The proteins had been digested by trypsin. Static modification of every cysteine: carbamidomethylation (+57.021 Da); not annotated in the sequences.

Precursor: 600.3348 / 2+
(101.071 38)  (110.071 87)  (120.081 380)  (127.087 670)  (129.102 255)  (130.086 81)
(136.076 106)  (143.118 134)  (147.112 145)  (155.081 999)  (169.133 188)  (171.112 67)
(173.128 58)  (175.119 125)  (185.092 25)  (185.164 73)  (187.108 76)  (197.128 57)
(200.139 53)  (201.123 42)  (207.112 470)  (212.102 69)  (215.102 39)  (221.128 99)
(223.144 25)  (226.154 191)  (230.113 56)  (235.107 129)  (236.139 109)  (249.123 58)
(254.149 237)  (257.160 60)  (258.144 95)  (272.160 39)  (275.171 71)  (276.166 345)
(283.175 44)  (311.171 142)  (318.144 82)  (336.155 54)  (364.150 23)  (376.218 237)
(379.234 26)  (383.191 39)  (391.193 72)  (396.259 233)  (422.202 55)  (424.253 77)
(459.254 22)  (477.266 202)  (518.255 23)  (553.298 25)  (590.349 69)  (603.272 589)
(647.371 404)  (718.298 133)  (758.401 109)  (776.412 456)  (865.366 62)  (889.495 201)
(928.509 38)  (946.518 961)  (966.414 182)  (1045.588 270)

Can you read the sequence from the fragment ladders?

The precursor has m/z 600.3348 and charge 2+, which gives a neutral mass of 1198.655 Da.

y series, read from the C-terminus, starting from water plus a proton (19.018):
y1 147.112: +128.094 = K
y2 275.171: +128.059 = Q
y3 376.218: +101.047 = T
y4 477.266: +101.048 = T
y5 590.349: +113.083 = L/I
y6 647.371: +57.022 = G
y7 776.412: +129.041 = E
y8 889.495: +113.083 = L/I
y9 946.518: +57.023 = G
y10 1045.588: +99.070 = V
From the final y ion to the full peptide (MH+): 154.07 = a gap consistent with G + P

With a proton (1.007) as the starting point, the b ladder from the N-terminus reads:
b2 155.081: +154.074 = a gap consistent with G + P
b3 254.149: +99.068 = V
b4 311.171: +57.022 = G
b5 424.253: +113.082 = L/I
b6 553.298: +129.045 = E

Combined: (154.074 Da)VGLEGLTTQK. These steps give only the mass of each gap. L is written for L/I.

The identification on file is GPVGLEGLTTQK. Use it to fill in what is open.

The gap of 154.074 is GP, calculated 154.074.
Its calculated mass is 1198.656 Da, and the precursor gives 1198.655.

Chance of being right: 99%
Peaks accounted for: 101.07 (immonium Q), 127.09 (a2), 129.10 (y1-H2O), 130.09 (y1-NH3), 143.12 (int. GL-CO), 147.11 (y1), 155.08 (b2), 169.13 (int. PV-CO), 171.11 (int. GL), 197.13 (int. PV), 212.10 (int. TQ-H2O), 226.15 (a3), 230.11 (int. TQ), 236.14 (b3-H2O), 254.15 (b3), 257.16 (y2-H2O), 258.14 (y2-NH3), 272.16 (int. GLT), 275.17 (y2), 283.18 (a4), 311.17 (b4), 376.22 (y3), 396.26 (a5), 424.25 (b5), 459.25 (y4-H2O), 477.27 (y4), 553.30 (b6), 590.35 (y5), 647.37 (y6), 758.40 (y7-H2O), 776.41 (y7), 889.50 (y8), 928.51 (y9-H2O), 946.52 (y9), 1045.59 (y10)